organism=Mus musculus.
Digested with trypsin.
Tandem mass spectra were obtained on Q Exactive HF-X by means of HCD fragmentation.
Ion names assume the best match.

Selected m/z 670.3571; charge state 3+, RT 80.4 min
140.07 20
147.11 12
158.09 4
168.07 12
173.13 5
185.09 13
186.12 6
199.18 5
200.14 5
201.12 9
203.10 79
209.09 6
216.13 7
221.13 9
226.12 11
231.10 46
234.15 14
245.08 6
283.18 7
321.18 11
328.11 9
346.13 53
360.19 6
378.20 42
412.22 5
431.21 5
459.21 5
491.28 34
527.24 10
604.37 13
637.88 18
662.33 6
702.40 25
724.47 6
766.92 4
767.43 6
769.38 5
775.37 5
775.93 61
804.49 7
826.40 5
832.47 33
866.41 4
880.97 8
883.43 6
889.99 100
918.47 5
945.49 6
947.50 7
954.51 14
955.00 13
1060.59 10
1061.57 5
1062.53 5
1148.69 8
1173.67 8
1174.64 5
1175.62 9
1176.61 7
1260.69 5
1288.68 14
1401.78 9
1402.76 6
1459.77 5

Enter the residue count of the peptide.
It contains 18 residues.

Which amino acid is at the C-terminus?
Lysine, i.e. K.

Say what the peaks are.
y1 147.11, internal LS-CO 173.13, internal LS 201.12, a2 203.10, y2-H2O 216.13, b2 231.10, y2 234.15, internal ED 245.08, y3 321.18, b3-H2O 328.11, b3 346.13, y4-H2O 360.19, y4 378.20, a4 431.21, b4 459.21, y5 491.28, y6 604.37, y12++ 637.88, y13++ 702.40, y14++ 775.93, y15++ 832.47, y16++ 889.99, y17++ 954.51

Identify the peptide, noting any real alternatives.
{"TEDLFENRLSSLIIGSSK": "99%"}

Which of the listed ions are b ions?
b2, b3 and b4.